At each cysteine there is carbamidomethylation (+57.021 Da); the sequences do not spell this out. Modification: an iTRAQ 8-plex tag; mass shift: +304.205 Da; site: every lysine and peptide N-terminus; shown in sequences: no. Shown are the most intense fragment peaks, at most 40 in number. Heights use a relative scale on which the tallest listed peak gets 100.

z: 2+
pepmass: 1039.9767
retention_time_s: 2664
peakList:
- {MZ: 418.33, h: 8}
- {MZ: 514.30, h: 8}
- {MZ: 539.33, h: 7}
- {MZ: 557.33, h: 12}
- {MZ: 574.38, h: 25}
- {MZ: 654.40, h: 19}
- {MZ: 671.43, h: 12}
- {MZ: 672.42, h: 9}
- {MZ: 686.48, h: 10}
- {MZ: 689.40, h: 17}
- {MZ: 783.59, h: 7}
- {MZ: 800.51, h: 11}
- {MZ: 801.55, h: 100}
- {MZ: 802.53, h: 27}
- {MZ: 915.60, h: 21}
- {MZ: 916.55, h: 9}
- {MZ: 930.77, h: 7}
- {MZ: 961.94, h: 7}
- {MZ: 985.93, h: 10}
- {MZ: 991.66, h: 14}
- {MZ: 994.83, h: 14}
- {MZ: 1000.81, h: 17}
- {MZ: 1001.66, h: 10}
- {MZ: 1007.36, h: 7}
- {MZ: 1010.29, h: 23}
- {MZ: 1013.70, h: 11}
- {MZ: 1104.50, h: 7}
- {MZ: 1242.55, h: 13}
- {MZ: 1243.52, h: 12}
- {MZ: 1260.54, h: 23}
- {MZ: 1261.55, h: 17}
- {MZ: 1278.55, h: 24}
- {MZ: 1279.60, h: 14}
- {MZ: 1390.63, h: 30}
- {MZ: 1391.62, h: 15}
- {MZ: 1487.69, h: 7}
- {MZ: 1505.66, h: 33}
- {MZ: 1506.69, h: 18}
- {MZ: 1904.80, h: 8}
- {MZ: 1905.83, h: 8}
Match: SFFDNISCDDNRER
Confidence in the match: firm, 99%
Formula: C79[13C]7H131N26[15N]O31S | Mass error: -2.0 ppm | Bond coverage: 7 of 13 | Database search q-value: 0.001 | Observed mass: 2077.939 Da | Order not shown by the fragments: S1-F2, I6-D9, N11-E13
Peak annotations:
  539.33 b2
  557.33 y4-NH3
  574.38 y4
  671.43 y5-H2O
  686.48 b3
  689.40 y5
  783.59 b4-H2O
  801.55 b4
  802.53 b4 isotope
  915.60 b5
  916.55 b5 isotope
  1260.54 y10-H2O
  1261.55 y10-H2O isotope
  1278.55 y10
  1279.60 y10 isotope
  1390.63 b9
  1391.62 b9 isotope
  1487.69 b10-H2O
  1505.66 b10
  1506.69 b10 isotope
  1904.80 b13
  1905.83 b13 isotope

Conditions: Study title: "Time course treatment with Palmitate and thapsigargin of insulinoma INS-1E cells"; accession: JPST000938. The sample under study is from Rattus rattus. Digestion was done with trypsin. Setup: LTQ Orbitrap Velos, CID. Low-resolution MS/MS; allow 0.5 m/z on fragment masses.